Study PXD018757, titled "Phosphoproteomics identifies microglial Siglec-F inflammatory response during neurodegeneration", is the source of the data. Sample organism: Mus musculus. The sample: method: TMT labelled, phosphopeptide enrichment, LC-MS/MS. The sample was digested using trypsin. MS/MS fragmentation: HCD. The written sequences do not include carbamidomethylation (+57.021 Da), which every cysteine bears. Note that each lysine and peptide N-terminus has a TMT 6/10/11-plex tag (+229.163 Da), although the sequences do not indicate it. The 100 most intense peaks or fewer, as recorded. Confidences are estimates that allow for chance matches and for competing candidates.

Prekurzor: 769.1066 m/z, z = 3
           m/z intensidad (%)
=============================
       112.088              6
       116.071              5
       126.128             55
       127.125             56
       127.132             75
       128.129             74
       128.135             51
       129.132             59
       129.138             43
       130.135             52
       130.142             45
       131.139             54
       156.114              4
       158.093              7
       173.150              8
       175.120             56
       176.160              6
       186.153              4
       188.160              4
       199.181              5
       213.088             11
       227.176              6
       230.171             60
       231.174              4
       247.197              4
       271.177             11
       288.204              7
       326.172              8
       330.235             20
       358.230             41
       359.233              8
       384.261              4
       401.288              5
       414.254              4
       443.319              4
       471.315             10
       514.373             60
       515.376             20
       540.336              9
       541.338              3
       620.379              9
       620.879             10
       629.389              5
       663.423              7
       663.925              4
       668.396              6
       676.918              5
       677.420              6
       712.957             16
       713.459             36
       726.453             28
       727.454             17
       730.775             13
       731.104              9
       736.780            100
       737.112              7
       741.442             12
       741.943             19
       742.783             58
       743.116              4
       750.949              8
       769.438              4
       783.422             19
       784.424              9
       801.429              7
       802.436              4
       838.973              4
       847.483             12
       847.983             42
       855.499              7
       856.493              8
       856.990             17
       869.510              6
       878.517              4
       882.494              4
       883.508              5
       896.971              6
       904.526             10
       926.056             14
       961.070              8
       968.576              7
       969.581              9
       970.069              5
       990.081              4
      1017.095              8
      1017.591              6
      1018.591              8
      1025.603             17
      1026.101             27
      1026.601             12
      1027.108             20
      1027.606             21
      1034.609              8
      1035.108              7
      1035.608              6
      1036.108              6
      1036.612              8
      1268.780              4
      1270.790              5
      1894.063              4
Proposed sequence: QIS[Phospho]QDVKLEPDILLR
Certainty: very high
Could also be: none in contention
Formula: C94[13C]8H176N23[15N]2O32P | Monoisotopic mass: 2304.2860 Da | Mass error: +5.2 ppm | Protein's organism: Mus musculus | Stretches of unproven order: S3-D5, P10-D11
Fragment matches: y1+ 175.120, y2+ 288.204, y3+ 401.288, y4+ 514.373, y6+ 726.453, y7+ 855.499, y8+ 968.576, y9++ 663.423, y10++ 712.957, b1+ 358.230, b2+ 471.315, y1-NH3+ 158.093, y2-NH3+ 271.177, y3-NH3+ 384.261, b3-H3PO4+ 540.336, b4-H3PO4+ 668.396, b5-H3PO4+ 783.422, b6-H3PO4+ 882.494, b7-H3PO4++ 620.379, b8-H3PO4++ 676.918, b9-H3PO4++ 741.442, b11-H3PO4++ 847.483, a1+ 330.235, a2+ 443.319, internal PDI 326.172, imm(R-NH3) 112.088, tag ion 230.171, reporter 126.128, reporter 127.125, reporter 127.132, reporter 128.129, reporter 128.135, reporter 129.132, reporter 129.138, reporter 130.135, reporter 130.142, reporter 131.139, tag ion 13C 231.174, b1+ 13C 359.233, y4+ 13C 515.376, b3-H3PO4+ 13C 541.338, b7-H3PO4++ 13C 620.879, y9++ 13C 663.925, b8-H3PO4++ 13C 677.420, y6+ 13C 727.454, b9-H3PO4++ 13C 741.943, b5-H3PO4+ 13C 784.424